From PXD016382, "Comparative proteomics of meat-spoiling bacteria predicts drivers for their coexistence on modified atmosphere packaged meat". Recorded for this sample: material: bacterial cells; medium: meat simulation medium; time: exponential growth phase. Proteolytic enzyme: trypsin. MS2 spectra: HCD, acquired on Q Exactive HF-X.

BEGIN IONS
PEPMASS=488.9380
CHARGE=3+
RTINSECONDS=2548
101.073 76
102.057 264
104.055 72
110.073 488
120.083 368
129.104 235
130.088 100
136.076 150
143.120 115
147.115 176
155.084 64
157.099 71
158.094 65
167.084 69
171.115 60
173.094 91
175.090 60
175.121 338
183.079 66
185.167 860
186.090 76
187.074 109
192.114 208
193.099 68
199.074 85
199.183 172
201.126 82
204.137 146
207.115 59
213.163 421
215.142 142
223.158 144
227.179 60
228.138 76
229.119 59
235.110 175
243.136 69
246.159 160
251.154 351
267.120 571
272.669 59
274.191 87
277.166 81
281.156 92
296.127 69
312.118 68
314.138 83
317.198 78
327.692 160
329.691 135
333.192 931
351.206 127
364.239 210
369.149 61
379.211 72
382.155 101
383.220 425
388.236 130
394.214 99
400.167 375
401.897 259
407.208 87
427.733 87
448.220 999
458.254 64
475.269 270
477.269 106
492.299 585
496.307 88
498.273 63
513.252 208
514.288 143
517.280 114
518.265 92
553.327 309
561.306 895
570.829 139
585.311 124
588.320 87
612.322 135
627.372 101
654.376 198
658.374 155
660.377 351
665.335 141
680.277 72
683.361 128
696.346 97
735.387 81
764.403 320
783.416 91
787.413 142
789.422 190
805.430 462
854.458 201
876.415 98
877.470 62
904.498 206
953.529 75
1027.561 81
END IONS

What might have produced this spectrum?
LHLQPSEVIDGTR
Reliability: secure
Runners-up: n/a

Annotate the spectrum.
[(101.073, "Q immonium"), (102.057, "E immonium"), (110.073, "H immonium"), (158.094, "y1-NH3"), (175.121, "y1"), (223.158, "a2"), (251.154, "b2"), (281.156, "y5(2+)"), (296.127, "int PSE-H2O"), (314.138, "int PSE"), (329.691, "b6-H2O(2+)"), (333.192, "y3"), (364.239, "b3"), (379.211, "int HLQ"), (394.214, "b7-H2O(2+)"), (448.220, "y4"), (475.269, "b4-NH3"), (492.299, "b4"), (561.306, "y5"), (658.374, "b6-H2O"), (660.377, "y6"), (787.413, "b7-H2O"), (789.422, "y7"), (805.430, "b7"), (904.498, "b8")]

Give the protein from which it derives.
ATP-grasp domain-containing protein (KII88_00955, A0AB35FX43, Leuconostoc gelidum), residues 814 to 826.

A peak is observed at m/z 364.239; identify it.
Ion b3 is the peak at m/z 364.239: the first 3 residues (LHL), charge 1+.